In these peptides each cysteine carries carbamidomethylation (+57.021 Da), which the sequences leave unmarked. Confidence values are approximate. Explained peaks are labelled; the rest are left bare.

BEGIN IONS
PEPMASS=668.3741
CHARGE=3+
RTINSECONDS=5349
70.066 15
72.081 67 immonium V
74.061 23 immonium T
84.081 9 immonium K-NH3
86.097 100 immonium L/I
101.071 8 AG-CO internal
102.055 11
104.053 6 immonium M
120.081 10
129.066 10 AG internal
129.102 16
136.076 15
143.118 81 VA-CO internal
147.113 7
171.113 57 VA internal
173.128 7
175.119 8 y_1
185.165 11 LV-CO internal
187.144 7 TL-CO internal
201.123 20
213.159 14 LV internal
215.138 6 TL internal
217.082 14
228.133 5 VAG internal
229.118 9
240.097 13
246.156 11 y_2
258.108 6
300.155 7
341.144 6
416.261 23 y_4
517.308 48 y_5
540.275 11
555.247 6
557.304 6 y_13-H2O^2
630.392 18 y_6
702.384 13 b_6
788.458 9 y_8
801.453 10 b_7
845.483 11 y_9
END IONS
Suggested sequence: KDMTLLVAGAGTGGTITGLAR, probability 0.90
Mods: none | Formula: C85H151N25O28S | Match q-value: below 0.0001 | Order not shown by the fragments: K1-L6, A8-T12, G14-T15, G18-L19

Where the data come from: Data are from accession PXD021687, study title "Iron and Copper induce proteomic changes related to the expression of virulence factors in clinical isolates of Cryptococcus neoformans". The sample material stems from Cryptococcus neoformans VNI. Sample details: strain: clinical isolate 2807 (VNI); material: cytoplasmic protein extract of yeast cells; medium: minimal medium. For digestion, trypsin was used. Note that the instrument was Q Exactive HF.